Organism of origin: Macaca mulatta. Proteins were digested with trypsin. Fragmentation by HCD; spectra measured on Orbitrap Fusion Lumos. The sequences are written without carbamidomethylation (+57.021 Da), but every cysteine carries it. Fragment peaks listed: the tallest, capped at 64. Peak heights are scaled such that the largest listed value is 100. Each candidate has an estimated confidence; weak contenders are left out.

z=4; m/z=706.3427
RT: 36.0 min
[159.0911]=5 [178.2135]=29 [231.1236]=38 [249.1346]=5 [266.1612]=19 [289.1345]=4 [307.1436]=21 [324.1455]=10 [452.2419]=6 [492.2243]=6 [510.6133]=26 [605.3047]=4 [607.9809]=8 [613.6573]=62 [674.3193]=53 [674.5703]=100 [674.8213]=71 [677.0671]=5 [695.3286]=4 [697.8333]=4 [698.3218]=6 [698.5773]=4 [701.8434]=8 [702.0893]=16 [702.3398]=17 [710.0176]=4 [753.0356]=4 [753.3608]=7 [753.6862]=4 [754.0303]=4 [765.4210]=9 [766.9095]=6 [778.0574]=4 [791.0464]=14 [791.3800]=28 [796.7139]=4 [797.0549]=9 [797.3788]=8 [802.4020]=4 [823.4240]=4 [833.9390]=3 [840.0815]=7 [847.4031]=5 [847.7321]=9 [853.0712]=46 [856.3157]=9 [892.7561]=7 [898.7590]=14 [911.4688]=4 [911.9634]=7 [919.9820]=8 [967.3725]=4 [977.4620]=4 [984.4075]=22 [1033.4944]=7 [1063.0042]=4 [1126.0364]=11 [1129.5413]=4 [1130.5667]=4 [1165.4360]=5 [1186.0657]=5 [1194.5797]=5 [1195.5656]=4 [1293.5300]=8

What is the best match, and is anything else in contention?
KHWNECEPPDSRRPSEIVIGQCK (99%)

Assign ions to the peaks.
imm. W (159.09) | b(2)-NH3 (249.13) | b(2) (266.16) | y(2)-H2O (289.13) | y(2) (307.14) | int. HW (324.15) | b(3) (452.24) | y(4) (492.22) | y(13)^3+ (510.61) | y(5) (605.30) | y(16)^3+ (613.66) | y(22)^4+ (674.32) | y(22)^4+ isotope (674.57) | y(22)^4+ 2nd isotope (674.82) | b(5) (695.33) | p-H2O^4+ (701.84) | p-NH3^4+ (702.09) | p-NH3^4+ isotope (702.34) | y(18)^3+ (710.02) | y(19)^3+ (753.04) | y(13)^2+ (765.42) | y(20)^3+ (791.05) | y(20)^3+ isotope (791.38) | b(20)^3+ (796.71) | b(20)^3+ isotope (797.05) | y(21)^3+ (853.07) | b(22)^3+ (892.76) | y(22)^3+ (898.76) | y(16)-NH3^2+ (911.47) | y(16)-NH3^2+ isotope (911.96) | y(16)^2+ (919.98) | b(7)-NH3 (967.37) | b(7) (984.41) | y(20)^2+ (1186.07) | b(20)^2+ (1194.58) | b(10) (1293.53)